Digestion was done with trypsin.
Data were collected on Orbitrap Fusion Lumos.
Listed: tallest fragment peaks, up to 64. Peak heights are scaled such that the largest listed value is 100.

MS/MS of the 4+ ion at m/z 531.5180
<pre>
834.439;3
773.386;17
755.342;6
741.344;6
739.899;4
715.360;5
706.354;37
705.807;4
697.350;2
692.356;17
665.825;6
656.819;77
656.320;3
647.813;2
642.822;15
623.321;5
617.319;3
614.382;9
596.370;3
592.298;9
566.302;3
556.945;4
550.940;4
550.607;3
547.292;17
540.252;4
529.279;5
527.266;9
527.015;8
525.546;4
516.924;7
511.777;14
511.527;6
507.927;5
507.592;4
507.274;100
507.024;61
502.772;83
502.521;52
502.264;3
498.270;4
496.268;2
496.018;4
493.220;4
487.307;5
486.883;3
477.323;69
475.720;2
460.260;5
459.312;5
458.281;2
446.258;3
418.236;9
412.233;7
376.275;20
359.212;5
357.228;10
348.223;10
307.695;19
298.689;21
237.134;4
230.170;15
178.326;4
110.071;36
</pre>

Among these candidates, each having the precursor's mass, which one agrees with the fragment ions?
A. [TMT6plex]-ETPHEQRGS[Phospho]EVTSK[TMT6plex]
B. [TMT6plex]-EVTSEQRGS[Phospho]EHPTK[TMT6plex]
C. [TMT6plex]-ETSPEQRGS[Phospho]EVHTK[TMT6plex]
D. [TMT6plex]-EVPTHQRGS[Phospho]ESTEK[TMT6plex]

Option: C; peptide: [TMT6plex]-ETSPEQRGS[Phospho]EVHTK[TMT6plex].

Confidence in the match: good
Labelled peaks: 376.275 y1, 477.323 y2, 614.382 y3, 307.695 y3++, 357.228 y4++, 359.212 b1, 460.260 b2, 547.292 b3, 773.386 b5, 529.279 b7++, 705.807 b10++, 755.342 b11++, 459.312 y2-H2O, 596.370 y3-H2O, 298.689 y3-H2O++, 348.223 y4-H2O++, 739.899 y11-H3PO4++, 592.298 b9-H3PO4++, 656.819 b10-H3PO4++, 706.354 b11-H3PO4++, 507.024 precursor-H3PO4++++, 527.015 precursor-H2O++++, 527.266 precursor-NH3++++, 237.134 int(VH), 110.071 imm. H, 230.170 cleaved tag, 507.274 precursor-H3PO4++++ iso1